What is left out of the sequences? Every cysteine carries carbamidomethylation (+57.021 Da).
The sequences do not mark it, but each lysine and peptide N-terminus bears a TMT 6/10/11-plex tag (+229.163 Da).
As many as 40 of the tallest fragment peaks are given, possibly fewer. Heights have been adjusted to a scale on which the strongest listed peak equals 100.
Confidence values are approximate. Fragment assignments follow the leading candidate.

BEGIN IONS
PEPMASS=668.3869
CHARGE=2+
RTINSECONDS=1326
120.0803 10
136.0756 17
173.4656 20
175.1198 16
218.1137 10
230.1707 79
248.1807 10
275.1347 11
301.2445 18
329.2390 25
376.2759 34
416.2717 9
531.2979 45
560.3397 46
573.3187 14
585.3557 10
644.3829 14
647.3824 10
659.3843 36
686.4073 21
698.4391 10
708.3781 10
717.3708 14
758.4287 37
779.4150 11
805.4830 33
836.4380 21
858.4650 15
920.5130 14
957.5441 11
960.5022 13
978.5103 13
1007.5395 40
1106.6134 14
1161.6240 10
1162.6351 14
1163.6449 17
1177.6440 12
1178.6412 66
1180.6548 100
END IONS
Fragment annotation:
* 376.2759 = y(1)
* 805.4830 = y(4)
* 920.5130 = y(5)
* 1007.5395 = y(6)
* 329.2390 = b(1)
* 416.2717 = b(2)
* 531.2979 = b(3)
* 644.3829 = b(4)
* 758.4287 = b(5)
* 960.5022 = b(6)
* 560.3397 = y(2)-H2O
* 301.2445 = a(1)
* 659.3843 = p-H2O++
* 230.1707 = whole tag
Leading candidate: VSDLNW[+15.9949]K
Certainty: good
Alternatives: n/a
Molecular formula: C55[13C]8H100N12[15N]2O17
Theoretical neutral mass: 1334.7600 Da
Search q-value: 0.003
Measured neutral mass: 1334.759 Da
Order taken from the database: none

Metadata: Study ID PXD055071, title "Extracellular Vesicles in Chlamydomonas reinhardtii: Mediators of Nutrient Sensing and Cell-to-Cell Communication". Sample: Chlamydomonas reinhardtii. The sample: material: extracellular vesicles from culture medium. The protease used was trypsin. Instrument: Orbitrap Fusion, HCD.